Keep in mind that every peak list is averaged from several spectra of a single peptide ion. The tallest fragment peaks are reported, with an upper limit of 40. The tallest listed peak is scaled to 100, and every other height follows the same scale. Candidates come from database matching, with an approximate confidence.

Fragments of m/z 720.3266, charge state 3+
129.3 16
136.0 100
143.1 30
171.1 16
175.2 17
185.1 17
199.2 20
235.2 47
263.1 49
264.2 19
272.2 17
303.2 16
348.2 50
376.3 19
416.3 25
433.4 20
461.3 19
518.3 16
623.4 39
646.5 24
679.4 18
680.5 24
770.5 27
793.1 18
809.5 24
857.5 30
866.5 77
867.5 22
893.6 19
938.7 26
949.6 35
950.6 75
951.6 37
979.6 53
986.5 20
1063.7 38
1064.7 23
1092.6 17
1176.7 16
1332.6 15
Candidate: GLIGAYHDWC[Carbamidomethyl]ESFSTYPR (confidence 0.99)
Modified residues: carbamidomethylation on C10; Elemental formula: C98H135N25O29S; Calculated mass: 2157.9578 Da; Share of listed intensity explained: 33%; Stretches of unproven order: G1-L2, G4-Y6, H7-D8, W9-C10, S14-Y16
Fragment assignments: 136.0 Imm-Y, 623.4 y5, 857.5 y7, 143.1 a2, 770.5 y6, 938.7 y15++, 809.5 b8-H2O, 986.5 y8, 793.1 y12++, 175.2 y1, 272.2 y2, 171.1 b2, 518.3 y4-H2O, 1332.6 y10

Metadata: organism=Zea mays. The method of fragmentation was HCD. MS2 resolution: low (0.5 m/z tolerance).